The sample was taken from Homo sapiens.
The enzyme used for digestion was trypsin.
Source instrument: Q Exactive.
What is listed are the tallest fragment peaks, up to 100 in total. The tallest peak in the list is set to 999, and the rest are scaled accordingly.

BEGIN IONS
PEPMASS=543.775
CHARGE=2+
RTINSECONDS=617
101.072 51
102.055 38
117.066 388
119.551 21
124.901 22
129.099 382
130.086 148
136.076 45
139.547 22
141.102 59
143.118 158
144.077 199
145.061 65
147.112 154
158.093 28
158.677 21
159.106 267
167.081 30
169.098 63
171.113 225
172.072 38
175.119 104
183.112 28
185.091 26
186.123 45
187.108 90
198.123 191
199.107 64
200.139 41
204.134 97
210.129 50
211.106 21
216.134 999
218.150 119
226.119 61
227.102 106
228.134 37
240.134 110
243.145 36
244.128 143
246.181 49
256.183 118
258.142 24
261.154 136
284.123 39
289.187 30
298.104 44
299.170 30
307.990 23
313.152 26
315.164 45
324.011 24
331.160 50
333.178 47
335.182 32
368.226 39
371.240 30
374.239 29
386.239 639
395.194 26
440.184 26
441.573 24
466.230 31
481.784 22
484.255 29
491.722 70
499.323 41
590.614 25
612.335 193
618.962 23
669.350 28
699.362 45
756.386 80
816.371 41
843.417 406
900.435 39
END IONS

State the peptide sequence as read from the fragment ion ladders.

The precursor is at m/z 543.775, its charge is 2+, and its neutral mass is 1085.535 Da.

y series, read from the C-terminus, beginning at water plus a proton (19.018):
y1 147.112: +128.094 = K
y2 218.150: +71.038 = A
y3 289.187: +71.037 = A
y4 386.239: +97.052 = P
y6 612.335: +226.096 = a gap that fits E + P (order open)
y7 699.362: +87.027 = S
y8 756.386: +57.024 = G
y9 843.417: +87.031 = S
Going from the last y ion to the whole peptide (MH+): 243.13 = a gap that fits D + K, or R + S (order open)

b series (read from the N-terminus; start 1.007, a proton):
b1 145.061: +144.054 = S with the terminal +57.02
b2 244.128: +99.067 = V
b3 331.160: +87.032 = S

That gives [Carbamidomethyl]-SVSGS<gap 226.096>PAAK; these steps do not settle the rest.

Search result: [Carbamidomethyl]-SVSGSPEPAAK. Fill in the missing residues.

Gap 226.096 -> PE (226.095)
The peptide's calculated mass is 1085.535 Da.

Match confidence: 85%
Annotated peaks: 102.055 is E immonium; 117.066 is a1; 130.086 is y1-NH3; 141.102 is internal PA-CO; 145.061 is b1; 147.112 is y1; 167.081 is internal SP-H2O; 169.098 is internal PA; 185.091 is internal SP; 187.108 is internal VS; 199.107 is internal PE-CO; 200.139 is y2-H2O; 216.134 is a2; 218.150 is y2; 226.119 is b2-H2O; 227.102 is internal PE; 240.134 is internal PAA; 244.128 is b2; 258.142 is y5++; 289.187 is y3; 313.152 is b3-H2O; 331.160 is b3; 368.226 is y4-H2O; 386.239 is y4; 395.194 is internal PEPA; 466.230 is internal PEPAA; 612.335 is y6; 699.362 is y7; 756.386 is y8; 843.417 is y9